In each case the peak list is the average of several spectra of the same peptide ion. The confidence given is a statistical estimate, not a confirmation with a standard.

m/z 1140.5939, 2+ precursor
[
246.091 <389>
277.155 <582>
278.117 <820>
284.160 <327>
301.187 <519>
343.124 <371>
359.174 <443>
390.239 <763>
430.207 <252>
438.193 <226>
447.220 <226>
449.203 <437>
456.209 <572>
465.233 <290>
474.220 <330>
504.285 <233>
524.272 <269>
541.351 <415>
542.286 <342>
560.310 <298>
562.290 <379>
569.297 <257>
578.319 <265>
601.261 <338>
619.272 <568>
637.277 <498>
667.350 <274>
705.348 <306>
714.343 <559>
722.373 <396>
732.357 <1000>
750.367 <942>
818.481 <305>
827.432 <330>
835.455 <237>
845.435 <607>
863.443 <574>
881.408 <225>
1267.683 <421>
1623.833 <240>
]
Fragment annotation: 301.187 -> y3, 818.481 -> y8, 1267.683 -> y12, 1623.833 -> y15, 246.091 -> b2, 359.174 -> b3, 430.207 -> b4, 284.160 -> y3-NH3
Rank 1: NMLANLEQVNATYGPLLHPGK
P(correct): 90%
Molecular formula: C101H162N28O30S; Matched intensity: 17%; Backbone bonds with an ion: 7 of 20; From protein: Long-chain-fatty-acid--CoA ligase (fadD, P69451); Protein positions: 230-250

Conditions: The sample derives from Escherichia coli. The technique used to fragment the peptides was HCD.